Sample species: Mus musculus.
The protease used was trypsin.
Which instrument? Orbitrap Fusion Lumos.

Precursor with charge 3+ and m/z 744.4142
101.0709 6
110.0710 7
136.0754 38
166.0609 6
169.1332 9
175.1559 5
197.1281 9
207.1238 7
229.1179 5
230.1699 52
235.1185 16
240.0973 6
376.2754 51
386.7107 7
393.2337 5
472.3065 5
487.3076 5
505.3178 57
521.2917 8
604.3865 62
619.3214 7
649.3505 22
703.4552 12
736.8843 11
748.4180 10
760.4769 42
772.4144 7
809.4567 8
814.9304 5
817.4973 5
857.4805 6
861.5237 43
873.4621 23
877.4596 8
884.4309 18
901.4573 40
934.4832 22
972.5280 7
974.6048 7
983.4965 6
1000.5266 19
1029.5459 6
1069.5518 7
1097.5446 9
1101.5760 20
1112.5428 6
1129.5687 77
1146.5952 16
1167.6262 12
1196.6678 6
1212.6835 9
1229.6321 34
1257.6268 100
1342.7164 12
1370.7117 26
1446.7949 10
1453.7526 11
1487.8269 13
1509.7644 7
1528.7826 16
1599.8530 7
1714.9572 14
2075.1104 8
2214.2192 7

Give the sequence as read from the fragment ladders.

The precursor's neutral mass is 2230.221 Da, given m/z 744.4142 and charge 3+.

y series from the C-terminal end, starting value H2O + H+ (19.018):
y1 376.2754: +357.2576 = K(+229.16)
y2 505.3178: +129.0424 = E
y3 604.3865: +99.0687 = V
y4 703.4552: +99.0687 = V
y5 760.4769: +57.0217 = G
y6 861.5237: +101.0468 = T
y7 974.6048: +113.0811 = L/I
The whole peptide (MH+) lies 1256.62 above the last y ion, matching an unassigned stretch

Stepping through the b ions from the N-terminus, beginning from a proton (1.007):
b? 772.4144: +771.4071 = an unassigned stretch
b? 901.4573: +129.0429 = E
b? 1000.5266: +99.0693 = V
b? 1129.5687: +129.0421 = E
b? 1257.6268: +128.0581 = Q
b? 1370.7117: +113.0849 = L/I
b? 1528.7826: +158.0709 = a gap (could be A + S, or G + T, in either order)

Together the steps give [gap 771.4071]EVEQLTGVVEK(tmt), with each open stretch written as its mass. Any L could be I.

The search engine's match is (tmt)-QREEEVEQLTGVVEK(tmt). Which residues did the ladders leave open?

Gap 771.4071 -> (tmt)-QREE (771.408)
Whole peptide: calculated 2230.221 Da, measured 2230.221.

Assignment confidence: 99%
Fragment assignments: 376.28 y(1) +K(tmt); 505.32 y(2) +E; 604.39 y(3) +V; 703.46 y(4) +V; 760.48 y(5) +G; 861.52 y(6) +T; 974.60 y(7) +L; 772.41 b(4); 386.71 b(4)^2; 901.46 b(5) +E; 1000.53 b(6) +V; 1129.57 b(7) +E; 1257.63 b(8) +Q; 1370.71 b(9) +L; 1528.78 b(11) +TG; 487.31 y(2)-H2O; 884.43 b(5)-NH3; 983.50 b(6)-NH3; 1112.54 b(7)-NH3; 1453.75 b(10)-H2O; 873.46 a(5); 972.53 a(6); 1101.58 a(7); 1229.63 a(8); 1342.72 a(9); 229.12 int. EV; 101.07 Imm-Q; 230.17 intact tag